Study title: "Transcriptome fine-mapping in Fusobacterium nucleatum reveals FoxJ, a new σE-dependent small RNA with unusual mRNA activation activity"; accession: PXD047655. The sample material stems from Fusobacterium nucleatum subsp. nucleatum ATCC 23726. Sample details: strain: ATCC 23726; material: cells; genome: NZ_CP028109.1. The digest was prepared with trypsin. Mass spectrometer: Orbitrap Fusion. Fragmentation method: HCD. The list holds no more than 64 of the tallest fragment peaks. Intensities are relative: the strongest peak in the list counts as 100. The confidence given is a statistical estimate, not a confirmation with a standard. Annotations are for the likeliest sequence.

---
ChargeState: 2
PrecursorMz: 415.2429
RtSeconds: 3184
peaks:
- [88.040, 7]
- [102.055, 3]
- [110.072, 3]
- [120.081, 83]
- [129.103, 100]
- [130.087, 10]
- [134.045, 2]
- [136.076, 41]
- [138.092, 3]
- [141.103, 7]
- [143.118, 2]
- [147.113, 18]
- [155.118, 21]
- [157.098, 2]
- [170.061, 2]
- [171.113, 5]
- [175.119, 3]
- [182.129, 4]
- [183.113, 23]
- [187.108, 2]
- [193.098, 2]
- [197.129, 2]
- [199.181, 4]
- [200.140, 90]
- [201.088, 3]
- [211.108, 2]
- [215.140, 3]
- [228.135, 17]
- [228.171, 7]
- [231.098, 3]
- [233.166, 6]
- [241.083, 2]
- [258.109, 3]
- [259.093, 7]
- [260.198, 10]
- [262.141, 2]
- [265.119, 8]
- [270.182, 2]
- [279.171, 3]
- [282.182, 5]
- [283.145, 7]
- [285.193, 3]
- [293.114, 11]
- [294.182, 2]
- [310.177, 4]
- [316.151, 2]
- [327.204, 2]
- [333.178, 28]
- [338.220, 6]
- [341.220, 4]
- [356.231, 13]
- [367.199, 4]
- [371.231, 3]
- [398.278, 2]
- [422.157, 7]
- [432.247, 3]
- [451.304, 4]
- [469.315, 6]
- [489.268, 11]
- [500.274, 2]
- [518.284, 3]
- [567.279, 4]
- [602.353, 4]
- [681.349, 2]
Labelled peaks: [(88.040, "immonium D"), (134.045, "y1"), (200.140, "a2"), (211.108, "b2-NH3"), (228.135, "b2"), (270.182, "internal-IGV"), (285.193, "internal-GVK"), (316.151, "y3-NH3"), (333.178, "y3"), (341.220, "b3"), (356.231, "internal-GVKA"), (398.278, "internal-IGVK"), (432.247, "y4"), (489.268, "y5"), (602.353, "y6")]
Call: NLIGVKAD, probability 85%; alternatively NIINDIK, probability 15%
Modified residues: none | Molecular formula: C36H64N10O12 | Precursor error: +0.9 ppm | Intensity explained: 29% | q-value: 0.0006 | Neutral mass: 828.471 Da